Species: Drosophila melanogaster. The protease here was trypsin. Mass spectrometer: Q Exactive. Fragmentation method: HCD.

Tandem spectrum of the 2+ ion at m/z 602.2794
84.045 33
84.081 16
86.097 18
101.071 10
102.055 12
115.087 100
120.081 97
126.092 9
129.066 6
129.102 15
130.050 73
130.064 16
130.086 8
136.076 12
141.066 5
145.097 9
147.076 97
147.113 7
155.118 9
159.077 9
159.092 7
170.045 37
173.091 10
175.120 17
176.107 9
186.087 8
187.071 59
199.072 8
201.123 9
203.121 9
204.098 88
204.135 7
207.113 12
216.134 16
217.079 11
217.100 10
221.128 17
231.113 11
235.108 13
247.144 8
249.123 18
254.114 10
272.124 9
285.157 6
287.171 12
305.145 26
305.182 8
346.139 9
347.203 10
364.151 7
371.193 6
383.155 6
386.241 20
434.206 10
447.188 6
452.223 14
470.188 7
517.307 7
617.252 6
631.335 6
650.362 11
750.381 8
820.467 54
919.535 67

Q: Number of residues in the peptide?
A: Its length is 11 residues.

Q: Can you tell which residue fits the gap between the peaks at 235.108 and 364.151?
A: The distance between the peaks is 129.043, which fits the residue mass of glutamate (E), 129.043.

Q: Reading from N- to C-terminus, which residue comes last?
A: Glutamine, symbol Q.

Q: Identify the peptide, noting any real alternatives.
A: FSESTTVFTGQ - almost certain, 99%

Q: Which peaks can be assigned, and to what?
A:
- y1, 147.076
- F immonium, 120.081
- y2, 204.098
- y1-NH3, 130.050
- y2-NH3, 187.071
- E-H2O immonium, 84.045
- y3, 305.145
- FT internal, 249.123
- FT-CO internal, 221.128
- b2, 235.108
- a2, 207.113
- E immonium, 102.055
- FT-H2O internal, 231.113
- b2-H2O, 217.100
- y4-H2O, 434.206
- Q immonium, 101.071
- b3-H2O, 346.139
- TG internal, 159.077
- TV internal, 201.123
- y2-H2O, 186.087
- VF internal, 247.144
- b3, 364.151
- y1-H2O, 129.066
- TG-H2O internal, 141.066

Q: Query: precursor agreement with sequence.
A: Error -1.1 ppm vs. calculated m/z 602.2800.